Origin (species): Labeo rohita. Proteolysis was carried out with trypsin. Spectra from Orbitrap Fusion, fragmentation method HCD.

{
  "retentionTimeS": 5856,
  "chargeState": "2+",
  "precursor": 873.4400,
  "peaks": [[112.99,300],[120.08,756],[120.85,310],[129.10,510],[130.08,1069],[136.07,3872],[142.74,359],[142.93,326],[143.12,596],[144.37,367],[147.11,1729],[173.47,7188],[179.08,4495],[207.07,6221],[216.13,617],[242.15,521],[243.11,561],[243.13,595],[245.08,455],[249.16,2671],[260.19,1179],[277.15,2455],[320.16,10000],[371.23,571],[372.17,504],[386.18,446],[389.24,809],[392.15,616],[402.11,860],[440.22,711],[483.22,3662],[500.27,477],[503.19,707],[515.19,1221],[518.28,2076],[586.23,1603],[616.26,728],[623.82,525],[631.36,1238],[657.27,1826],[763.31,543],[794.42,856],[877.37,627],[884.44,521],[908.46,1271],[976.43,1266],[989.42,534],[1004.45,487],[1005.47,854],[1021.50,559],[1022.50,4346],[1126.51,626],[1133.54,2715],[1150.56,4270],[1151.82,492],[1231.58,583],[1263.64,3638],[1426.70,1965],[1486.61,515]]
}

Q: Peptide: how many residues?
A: It has 13 residues.

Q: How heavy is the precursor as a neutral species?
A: Taking the proton mass 1.00728 off the m/z and then multiplying by 2 gives 1744.865 Da.

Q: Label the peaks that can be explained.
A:
147.11: y1
260.19: y2
389.24: y3
518.28: y4
631.36: y5
794.42: y6
908.46: y7
1022.50: y8
1150.56: y9
1263.64: y10
1426.70: y11
207.07: b1
320.16: b2
483.22: b3
129.10: y1-H2O
130.08: y1-NH3
371.23: y3-H2O
500.27: y4-H2O
1005.47: y8-NH3
1133.54: y9-NH3
623.82: y10-NH3^2+
179.08: a1
242.15: LQ internal
243.11: QN internal
243.13: IE internal
249.16: LY-CO internal
277.15: LY internal
372.17: IEE internal
136.07: Y immonium

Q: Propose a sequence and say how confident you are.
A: [+43.0058]-YLYLQNNYIEEIK - 0.90

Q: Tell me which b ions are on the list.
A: b1, b2 and b3.